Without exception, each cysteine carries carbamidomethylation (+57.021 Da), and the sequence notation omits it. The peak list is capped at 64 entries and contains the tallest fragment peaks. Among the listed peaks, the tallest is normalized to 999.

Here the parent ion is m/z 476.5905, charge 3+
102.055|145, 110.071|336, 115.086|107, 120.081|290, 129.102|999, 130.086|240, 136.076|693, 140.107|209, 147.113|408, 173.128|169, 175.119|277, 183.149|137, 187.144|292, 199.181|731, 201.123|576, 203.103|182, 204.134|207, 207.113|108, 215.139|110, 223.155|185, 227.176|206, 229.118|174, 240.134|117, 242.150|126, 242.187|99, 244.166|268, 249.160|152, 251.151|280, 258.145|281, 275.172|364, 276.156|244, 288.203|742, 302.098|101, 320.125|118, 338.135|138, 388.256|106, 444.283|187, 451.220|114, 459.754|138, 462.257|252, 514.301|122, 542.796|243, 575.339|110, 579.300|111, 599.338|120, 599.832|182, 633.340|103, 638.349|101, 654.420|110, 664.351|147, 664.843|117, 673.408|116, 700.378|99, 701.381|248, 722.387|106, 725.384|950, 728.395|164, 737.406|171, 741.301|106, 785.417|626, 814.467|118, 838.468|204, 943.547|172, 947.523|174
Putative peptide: TELHGK[+56.0262]MISVEK
Conf.: 85%
Also possible: n/a
PTMs: propionylation on K6
Molecular formula: C62H106N16O20S
Monoisotopic mass: 1426.7490 Da
Share of listed intensity explained: 25%
Taxon: Homo sapiens
Order not fixed by the main ion series: T1-E2, G5-K6, S9-V10
Peak assignments: 102.055 [imm(E)]; 110.071 [imm(H)]; 129.102 [y1-H2O]; 130.086 [y1-NH3]; 147.113 [y1]; 203.103 [a2]; 258.145 [y2-H2O]; 276.156 [y2]; 462.257 [y4]; 542.796 [y9++]; 575.339 [y5]; 599.338 [y10++]; 722.387 [b6]; 947.523 [y8]

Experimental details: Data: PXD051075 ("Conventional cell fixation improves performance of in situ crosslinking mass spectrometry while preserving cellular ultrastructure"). The study's record names Escherichia coli and Homo sapiens. Sample conditions: strain: A549; material: cells; treatment: no fixation; dose: 1 mM labeling reagent; time: 30 min labeling; medium: Ham's F-12K with 10% FBS. enzyme=trypsin. Acquired on Orbitrap Eclipse with HCD.